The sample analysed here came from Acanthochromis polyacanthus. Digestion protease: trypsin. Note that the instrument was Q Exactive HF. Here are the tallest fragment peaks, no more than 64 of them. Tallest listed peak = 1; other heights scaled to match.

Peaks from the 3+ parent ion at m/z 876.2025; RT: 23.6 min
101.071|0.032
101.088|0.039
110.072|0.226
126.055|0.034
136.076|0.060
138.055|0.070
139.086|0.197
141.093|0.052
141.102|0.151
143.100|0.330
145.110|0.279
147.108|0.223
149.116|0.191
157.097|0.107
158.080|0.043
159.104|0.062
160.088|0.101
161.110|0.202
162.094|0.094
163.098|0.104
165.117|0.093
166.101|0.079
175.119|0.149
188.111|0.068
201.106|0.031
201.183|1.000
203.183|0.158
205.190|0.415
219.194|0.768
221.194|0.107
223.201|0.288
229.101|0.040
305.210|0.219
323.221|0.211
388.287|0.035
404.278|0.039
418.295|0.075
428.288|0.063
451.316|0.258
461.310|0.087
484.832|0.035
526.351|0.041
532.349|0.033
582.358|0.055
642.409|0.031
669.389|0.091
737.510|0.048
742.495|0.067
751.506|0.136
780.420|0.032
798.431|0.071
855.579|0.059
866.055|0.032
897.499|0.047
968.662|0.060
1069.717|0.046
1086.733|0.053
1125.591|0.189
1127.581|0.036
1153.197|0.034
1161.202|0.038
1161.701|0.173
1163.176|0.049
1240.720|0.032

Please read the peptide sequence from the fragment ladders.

The 3+ precursor at m/z 876.2025 corresponds to a neutral mass of 2625.586 Da.

y ladder from the C-terminus, baseline water + proton = 19.018:
y1 451.316: +432.298 = K(+304.21)
y2 582.358: +131.042 = M
y3 669.389: +87.031 = S
y4 798.431: +129.042 = E
y5 897.499: +99.068 = V
y7 1125.591: +228.092 = a gap that may be D + L/I, or E + V, or M + P, or N + N (this step gives no order)
Difference between MH+ and the last y ion: 1501.00 = a gap, not read here

The b series goes from the N-terminus, and its starting value is a proton (1.007):
b1 461.310: +460.303 = R with the terminal +304.21
b2 532.349: +71.039 = A
b4 742.495: +210.146 = a gap that may be L/I + P (this step gives no order)
b5 855.579: +113.084 = L/I
b6 968.662: +113.083 = L/I
b7 1069.717: +101.055 = T

Between the cleavages of b 1069.717 and y 1125.591, by the precursor mass: 432.29 = K(+304.21)

Result: (itraq8)-RA{210.146}LLTK(itraq8){228.092}VESMK(itraq8), incomplete where a mass is shown. L stands for leucine or isoleucine, which have the same mass.

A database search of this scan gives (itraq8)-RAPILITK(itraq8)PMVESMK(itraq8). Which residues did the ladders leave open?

210.146 = PI (calculated 210.137)
228.092 = PM (calculated 228.093)
Its calculated mass is 2625.584 Da, and the precursor gives 2625.586.

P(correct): 99%
Interpreted peaks:
305.210  cleaved tag
428.288  b5++
451.316  y1
461.310  b1
484.832  b6++
526.351  b7-H2O++
532.349  b2
582.358  y2
669.389  y3
742.495  b4
751.506  b8++
780.420  y4-H2O
798.431  y4
855.579  b5
897.499  y5
968.662  b6
1069.717  b7
1125.591  y7